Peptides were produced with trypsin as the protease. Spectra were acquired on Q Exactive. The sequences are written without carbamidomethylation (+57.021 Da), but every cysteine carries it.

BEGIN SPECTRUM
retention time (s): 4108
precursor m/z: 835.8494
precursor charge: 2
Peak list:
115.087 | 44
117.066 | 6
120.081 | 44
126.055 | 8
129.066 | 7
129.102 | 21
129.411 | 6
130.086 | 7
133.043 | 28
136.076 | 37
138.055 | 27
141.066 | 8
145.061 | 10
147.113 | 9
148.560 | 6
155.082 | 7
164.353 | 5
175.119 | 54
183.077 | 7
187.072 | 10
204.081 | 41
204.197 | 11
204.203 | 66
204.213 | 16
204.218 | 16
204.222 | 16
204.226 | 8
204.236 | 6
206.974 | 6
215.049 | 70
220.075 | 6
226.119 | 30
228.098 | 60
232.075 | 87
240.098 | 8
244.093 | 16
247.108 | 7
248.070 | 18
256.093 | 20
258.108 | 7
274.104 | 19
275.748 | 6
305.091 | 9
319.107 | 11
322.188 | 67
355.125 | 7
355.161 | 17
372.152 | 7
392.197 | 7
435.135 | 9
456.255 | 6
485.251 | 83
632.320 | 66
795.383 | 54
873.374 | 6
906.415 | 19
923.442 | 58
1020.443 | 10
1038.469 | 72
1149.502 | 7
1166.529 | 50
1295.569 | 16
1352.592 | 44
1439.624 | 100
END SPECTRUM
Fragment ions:
mz,ion
175.119,y1 +R
322.188,y2 +F
485.251,y3 +Y
632.320,y4 +F
795.383,y5 +Y
923.442,y6 +Q
1038.469,y7 +D
1166.529,y8 +Q
1295.569,y9 +E
1352.592,y10 +G
1439.624,y11 +S
232.075,b2 +AC
319.107,b3 +S
906.415,y6-NH3
1149.502,y8-NH3
204.081,a2
117.066,SG-CO internal
145.061,SG internal
187.072,GE internal
220.075,CS-CO internal
240.098,EQ-H2O internal
244.093,QD internal
248.070,CS internal
256.093,SGE-H2O internal
258.108,EQ internal
274.104,SGE internal
305.091,CSG internal
372.152,QDQ internal
120.081,immonium F
133.043,immonium C(cam)
136.076,immonium Y
Best hit: ACSGEQDQYFYFR (prob. 0.99)
PTMs: only the fixed ones; Formula: C74H99N19O24S; Theoretical neutral mass: 1669.6831 Da; Bond coverage: 11 of 12; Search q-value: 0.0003; Neutral mass: 1669.684 Da; Peptide ends: one end was not made by the enzyme; Order not fixed by the main ion series: A1-C2